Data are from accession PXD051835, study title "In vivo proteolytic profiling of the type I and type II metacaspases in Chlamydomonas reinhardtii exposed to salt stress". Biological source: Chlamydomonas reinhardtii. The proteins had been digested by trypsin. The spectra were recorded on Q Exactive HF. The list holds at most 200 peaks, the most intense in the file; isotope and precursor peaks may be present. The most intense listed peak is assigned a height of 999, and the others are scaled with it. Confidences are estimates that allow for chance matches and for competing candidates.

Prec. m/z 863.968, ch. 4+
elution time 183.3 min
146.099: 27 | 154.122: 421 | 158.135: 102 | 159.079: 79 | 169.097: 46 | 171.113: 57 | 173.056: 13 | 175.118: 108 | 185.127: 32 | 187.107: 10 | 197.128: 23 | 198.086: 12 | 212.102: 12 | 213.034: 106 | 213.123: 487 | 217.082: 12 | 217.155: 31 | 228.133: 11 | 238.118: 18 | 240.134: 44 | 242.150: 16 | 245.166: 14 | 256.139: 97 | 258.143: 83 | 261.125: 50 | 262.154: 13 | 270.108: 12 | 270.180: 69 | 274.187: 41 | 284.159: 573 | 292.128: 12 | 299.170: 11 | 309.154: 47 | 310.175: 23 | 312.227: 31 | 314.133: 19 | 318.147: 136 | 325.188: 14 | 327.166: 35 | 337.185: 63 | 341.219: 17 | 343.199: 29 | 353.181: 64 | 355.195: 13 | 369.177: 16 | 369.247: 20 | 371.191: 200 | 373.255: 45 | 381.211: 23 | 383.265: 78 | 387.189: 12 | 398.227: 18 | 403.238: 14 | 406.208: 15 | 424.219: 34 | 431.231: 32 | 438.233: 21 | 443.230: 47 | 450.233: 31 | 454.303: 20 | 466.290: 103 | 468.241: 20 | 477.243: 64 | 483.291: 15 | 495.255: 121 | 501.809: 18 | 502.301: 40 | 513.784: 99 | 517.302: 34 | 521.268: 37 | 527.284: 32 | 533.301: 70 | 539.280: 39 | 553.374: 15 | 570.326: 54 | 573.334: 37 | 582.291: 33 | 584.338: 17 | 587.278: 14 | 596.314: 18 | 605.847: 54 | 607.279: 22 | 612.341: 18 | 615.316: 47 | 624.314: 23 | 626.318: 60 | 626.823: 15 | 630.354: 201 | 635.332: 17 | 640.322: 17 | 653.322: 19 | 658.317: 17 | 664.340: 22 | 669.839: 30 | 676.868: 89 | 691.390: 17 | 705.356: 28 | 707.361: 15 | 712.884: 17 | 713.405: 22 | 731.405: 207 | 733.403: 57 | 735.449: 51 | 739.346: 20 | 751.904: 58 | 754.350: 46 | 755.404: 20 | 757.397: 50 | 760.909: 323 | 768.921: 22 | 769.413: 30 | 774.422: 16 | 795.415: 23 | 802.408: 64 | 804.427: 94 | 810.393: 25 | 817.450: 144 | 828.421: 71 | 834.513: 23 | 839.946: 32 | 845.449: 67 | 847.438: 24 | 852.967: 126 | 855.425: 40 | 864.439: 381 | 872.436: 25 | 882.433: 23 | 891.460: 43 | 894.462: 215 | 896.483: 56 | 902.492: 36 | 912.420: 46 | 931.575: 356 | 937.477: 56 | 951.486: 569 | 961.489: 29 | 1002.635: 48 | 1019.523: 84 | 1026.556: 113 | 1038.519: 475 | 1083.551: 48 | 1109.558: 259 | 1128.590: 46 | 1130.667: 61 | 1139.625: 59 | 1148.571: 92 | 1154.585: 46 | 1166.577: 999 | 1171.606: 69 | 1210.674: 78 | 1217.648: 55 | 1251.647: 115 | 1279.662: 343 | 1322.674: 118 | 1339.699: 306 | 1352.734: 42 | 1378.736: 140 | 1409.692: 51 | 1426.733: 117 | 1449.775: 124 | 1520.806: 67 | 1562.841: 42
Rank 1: AQ[Ammonia-loss]AVASPAPASAPM[Oxidation]KTNVAKIAVLGASGYTGAEVVR (0.65)
Labelled peaks:
175.118,y1
240.134,internal APA
242.150,internal AVA
258.143,internal VAS
270.180,internal VLG
274.187,y2
325.188,a4
327.166,internal ASPA
337.185,internal PAPA
341.219,internal AVLG
353.181,b4
355.195,internal VASP
373.255,y3
406.208,b5-H2O
424.219,b5
495.255,internal PAPASA
502.301,y4
573.334,y5
612.341,y6-H2O
630.354,y6
731.405,y7
847.438,b10
894.462,y8
937.477,b20-NH3++
951.486,y9
1038.519,y10
1109.558,y11
1148.571,y12-H2O
1166.577,y12
1279.662,y13
1378.736,y14
1449.775,y15
1562.841,y16